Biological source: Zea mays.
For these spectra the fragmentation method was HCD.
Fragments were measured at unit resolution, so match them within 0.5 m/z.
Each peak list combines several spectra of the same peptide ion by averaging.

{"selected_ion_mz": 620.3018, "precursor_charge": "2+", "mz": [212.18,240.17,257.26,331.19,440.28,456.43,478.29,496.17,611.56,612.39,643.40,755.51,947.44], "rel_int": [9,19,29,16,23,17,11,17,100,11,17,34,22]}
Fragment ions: 755.51 y6 | 257.26 y2-H2O | 240.17 b2-H2O | 947.44 b8-H2O | 611.56 precursor-H2O²⁺
Peptide call: QENLIHDDQK (confidence 60%)